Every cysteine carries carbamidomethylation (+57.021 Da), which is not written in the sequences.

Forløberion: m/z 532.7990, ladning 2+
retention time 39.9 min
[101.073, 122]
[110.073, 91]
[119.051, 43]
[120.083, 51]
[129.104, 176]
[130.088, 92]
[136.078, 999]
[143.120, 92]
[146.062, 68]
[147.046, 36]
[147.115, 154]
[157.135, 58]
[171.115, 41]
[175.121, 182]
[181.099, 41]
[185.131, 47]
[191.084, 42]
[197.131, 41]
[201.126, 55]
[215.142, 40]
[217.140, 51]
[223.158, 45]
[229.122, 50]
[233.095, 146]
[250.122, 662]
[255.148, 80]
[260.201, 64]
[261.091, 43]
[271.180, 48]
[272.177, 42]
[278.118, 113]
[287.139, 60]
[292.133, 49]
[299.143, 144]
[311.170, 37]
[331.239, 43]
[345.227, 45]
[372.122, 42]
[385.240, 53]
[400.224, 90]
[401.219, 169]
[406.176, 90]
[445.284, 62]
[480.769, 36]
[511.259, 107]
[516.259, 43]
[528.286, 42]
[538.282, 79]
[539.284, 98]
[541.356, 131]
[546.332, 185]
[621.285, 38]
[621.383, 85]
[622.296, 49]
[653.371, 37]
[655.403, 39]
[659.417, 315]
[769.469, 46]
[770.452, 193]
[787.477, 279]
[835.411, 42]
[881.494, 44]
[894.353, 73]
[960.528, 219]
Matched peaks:
- 136.078: Imm-Y
- 250.122: a2
- 659.417: y6
- 787.477: y7
- 770.452: y7-NH3
- 546.332: y5
- 129.104: y1-H2O
- 147.115: y1
- 101.073: Imm-Q
- 278.118: b2
- 130.088: y1-NH3
- 406.176: b3
- 400.224: int(LTNA)
- 260.201: y2
- 445.284: y4
- 287.139: int(TNA)
- 157.135: int(AI-CO)
- 385.240: y7-H2O 2+
- 292.133: int(YQ)
- 185.131: int(AI)
- 769.469: y7-H2O
- 331.239: y3
- 261.091: b2-NH3
- 197.131: int(LT-H2O)
- 215.142: int(LT)
Matches:
1. NYQLTNAIK [99%]
Modifications: none
Theoretical neutral mass: 1063.5662 Da
Mass error: +16.2 ppm
Intensity explained: 59%
Protein match: D-alanine--D-alanyl carrier protein ligase (dltA, A0AAW8RBK6)
Species: Carnobacterium divergens
Residues whose order the peaks leave open: N1-Y2

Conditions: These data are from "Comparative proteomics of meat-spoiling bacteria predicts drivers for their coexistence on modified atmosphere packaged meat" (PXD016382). Sample details: material: bacterial cells; medium: meat simulation medium; time: exponential growth phase. Protease for the digest: trypsin. How were the spectra acquired? On Q Exactive HF-X, using HCD.